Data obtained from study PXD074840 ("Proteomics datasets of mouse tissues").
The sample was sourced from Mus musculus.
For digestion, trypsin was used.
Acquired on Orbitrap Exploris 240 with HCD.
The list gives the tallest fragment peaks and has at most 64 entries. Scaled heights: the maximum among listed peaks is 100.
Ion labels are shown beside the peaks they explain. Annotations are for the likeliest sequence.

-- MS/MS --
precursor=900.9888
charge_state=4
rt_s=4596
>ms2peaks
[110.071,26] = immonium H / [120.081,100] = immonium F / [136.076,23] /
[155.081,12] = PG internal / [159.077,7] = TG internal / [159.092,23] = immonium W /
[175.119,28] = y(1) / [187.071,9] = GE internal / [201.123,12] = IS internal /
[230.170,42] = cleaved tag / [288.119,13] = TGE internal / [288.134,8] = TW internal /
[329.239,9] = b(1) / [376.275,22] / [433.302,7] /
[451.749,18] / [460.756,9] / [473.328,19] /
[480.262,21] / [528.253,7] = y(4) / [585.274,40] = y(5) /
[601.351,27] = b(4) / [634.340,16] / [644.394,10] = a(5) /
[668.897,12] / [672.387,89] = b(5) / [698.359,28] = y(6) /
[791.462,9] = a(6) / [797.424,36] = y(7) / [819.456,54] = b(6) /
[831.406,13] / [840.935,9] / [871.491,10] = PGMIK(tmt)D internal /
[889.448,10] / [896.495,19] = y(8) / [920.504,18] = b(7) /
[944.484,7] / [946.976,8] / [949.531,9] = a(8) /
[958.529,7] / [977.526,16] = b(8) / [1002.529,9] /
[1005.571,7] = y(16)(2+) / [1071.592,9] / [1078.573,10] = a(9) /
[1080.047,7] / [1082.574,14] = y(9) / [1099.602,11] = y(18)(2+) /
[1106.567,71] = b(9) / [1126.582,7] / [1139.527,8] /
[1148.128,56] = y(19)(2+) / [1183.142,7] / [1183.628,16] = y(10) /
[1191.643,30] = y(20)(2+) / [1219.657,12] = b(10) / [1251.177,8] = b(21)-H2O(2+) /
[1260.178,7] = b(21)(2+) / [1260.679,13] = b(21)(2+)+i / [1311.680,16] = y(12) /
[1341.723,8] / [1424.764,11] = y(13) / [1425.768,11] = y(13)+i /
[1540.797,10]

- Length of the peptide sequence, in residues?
  30 amino acid residues.

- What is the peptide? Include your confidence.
  (tmt)-VTNGAFTGEISPGMIK(tmt)DLGATWVVLGHSER
Certainty: almost certain, 99%

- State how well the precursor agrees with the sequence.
  A theoretical m/z of 900.9867 puts the error at +2.4 ppm.

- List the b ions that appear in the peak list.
  b1, b4, b5, b6, b7, b8, b9, b10 and b21.